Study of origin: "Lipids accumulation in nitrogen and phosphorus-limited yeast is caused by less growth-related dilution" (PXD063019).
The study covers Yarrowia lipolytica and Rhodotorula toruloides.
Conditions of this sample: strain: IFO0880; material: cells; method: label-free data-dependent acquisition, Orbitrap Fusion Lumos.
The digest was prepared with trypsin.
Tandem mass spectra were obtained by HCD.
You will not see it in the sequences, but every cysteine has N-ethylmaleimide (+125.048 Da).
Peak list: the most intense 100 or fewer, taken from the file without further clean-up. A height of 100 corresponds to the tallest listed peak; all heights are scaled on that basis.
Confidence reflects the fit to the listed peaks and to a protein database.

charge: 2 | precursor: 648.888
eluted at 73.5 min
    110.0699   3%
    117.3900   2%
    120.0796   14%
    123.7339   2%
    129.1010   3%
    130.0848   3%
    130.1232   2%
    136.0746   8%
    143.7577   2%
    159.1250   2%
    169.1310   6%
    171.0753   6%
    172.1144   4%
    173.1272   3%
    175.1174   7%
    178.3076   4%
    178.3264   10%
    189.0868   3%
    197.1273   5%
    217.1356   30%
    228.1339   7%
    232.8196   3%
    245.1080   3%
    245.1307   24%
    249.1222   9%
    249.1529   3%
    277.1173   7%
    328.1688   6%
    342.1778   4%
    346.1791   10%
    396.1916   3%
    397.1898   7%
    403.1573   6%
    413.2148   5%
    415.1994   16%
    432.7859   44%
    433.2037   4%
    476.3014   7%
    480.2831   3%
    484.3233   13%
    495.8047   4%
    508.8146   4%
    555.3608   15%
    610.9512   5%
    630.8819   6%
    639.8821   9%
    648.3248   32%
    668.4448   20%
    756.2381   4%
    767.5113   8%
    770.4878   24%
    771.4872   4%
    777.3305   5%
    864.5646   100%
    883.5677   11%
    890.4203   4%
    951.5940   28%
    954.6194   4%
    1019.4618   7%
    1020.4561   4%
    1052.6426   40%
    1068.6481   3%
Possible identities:
* MLTSPVLAPVIR (very high)
Modified residues: none
Cleavages seen: 8 of 11
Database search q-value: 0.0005
Measured neutral mass: 1295.761 Da
Residues the ladder does not order: M1-L2, P9-I11
Annotation:
mz,ion
175.12,y1
484.32,y4
555.36,y5
668.44,y6
767.51,y7
864.56,y8
432.79,y8++
951.59,y9
476.30,y9++
1052.64,y10
245.13,b2
346.18,b3
328.17,b3-H2O
415.20,b4-H2O
217.14,a2
639.88,precursor-H2O++
171.08,internal TS-H2O
189.09,internal TS
197.13,internal PV